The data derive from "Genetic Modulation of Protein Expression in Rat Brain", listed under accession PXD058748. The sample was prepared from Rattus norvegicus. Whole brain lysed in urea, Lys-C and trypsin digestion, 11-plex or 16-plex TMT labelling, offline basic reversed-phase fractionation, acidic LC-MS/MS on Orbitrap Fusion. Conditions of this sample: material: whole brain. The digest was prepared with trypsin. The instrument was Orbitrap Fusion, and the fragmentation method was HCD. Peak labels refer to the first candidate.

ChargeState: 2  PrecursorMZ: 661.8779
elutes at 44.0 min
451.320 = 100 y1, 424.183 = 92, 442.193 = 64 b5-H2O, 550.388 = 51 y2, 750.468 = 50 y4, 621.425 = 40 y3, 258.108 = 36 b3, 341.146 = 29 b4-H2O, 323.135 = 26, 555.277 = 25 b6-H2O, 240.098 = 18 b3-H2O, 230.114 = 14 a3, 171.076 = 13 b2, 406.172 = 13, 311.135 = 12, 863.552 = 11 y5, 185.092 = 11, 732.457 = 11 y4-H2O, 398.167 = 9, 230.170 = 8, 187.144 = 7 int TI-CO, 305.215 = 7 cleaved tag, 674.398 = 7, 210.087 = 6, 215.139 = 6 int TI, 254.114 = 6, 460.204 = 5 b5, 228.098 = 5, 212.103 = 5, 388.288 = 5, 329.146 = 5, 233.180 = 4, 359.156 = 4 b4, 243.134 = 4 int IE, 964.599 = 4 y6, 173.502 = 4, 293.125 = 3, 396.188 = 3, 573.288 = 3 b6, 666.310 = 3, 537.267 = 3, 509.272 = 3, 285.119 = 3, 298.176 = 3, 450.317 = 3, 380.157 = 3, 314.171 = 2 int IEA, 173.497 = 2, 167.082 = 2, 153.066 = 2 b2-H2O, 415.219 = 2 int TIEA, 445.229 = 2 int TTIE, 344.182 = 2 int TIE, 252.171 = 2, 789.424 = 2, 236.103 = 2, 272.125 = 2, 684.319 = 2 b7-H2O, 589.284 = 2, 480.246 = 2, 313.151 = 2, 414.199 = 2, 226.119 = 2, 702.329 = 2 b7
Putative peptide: (ac)-AGSTTIEAVK(tmtpro) [99%]
Mods: acetylation on the N-terminus and a TMTpro tag on K10
Molecular formula: C51[13C]7H100N12[15N]2O20
Calculated monoisotopic mass: 1321.7414 Da
Error: -0.1 ppm
Cleavages seen: 8 of 9
Order not fixed by the main ion series: A1-G2